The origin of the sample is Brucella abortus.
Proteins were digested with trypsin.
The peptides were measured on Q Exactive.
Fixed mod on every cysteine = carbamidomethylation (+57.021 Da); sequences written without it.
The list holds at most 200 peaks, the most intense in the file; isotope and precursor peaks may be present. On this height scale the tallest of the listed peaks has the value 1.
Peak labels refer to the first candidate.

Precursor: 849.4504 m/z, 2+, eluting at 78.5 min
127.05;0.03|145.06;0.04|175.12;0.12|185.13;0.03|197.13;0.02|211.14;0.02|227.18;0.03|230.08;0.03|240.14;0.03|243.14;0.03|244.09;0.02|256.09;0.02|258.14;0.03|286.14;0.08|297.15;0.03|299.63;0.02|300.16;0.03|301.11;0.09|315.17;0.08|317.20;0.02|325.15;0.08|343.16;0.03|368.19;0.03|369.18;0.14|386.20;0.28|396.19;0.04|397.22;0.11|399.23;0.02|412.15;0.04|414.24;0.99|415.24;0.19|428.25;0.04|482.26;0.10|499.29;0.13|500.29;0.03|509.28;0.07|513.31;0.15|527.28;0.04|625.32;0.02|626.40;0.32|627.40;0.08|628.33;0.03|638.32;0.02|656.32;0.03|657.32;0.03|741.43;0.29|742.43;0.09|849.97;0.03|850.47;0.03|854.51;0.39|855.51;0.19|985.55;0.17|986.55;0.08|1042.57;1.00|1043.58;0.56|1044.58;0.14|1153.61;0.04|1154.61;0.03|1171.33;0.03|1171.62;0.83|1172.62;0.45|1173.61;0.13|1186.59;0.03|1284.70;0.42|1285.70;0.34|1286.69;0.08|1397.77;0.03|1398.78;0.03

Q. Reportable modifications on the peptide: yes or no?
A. Yes. Present: deamidation on N3.

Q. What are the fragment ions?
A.
175.12,y1
197.13,internal VP
227.18,internal LL
230.08,internal GN(deam)G
240.14,internal PAA
243.14,internal LE
244.09,b3
286.14,internal N(deam)GL
300.16,internal LEG
301.11,b4
317.20,y3
343.16,internal GN(deam)GL
396.19,b5-18
397.22,y4-17
399.23,internal N(deam)GLL
414.24,y4
415.24,y4 iso1
499.29,a6
509.28,b6-18
513.31,y5
527.28,b6
626.40,y6
627.40,y6 iso1
638.32,b7-18
741.43,y7
742.43,y7 iso1
854.51,y8
855.51,y8 iso1
985.55,y9
986.55,y9 iso1
1042.57,y10
1043.58,y10 iso1
1044.58,y10 iso2
1153.61,y11-18
1154.61,y11-18 iso1
1171.62,y11
1172.62,y11 iso1
1173.61,y11 iso2
1284.70,y12
1285.70,y12 iso1
1397.77,y13
1398.78,y13 iso1

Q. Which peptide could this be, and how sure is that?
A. {"AGN(deam)GLLEGMLDLVPAAR": "95%"}

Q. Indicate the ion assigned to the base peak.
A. m/z 1042.57 is assigned as y10, that is, the last 10 residues (GMLDLVPAAR), charge 1+.

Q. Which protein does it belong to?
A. Uracil phosphoribosyltransferase (upp, Q576P9), residues 79 to 95.

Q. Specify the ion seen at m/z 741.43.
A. m/z 741.43 represents y7, namely the last 7 residues (DLVPAAR), charge 1+.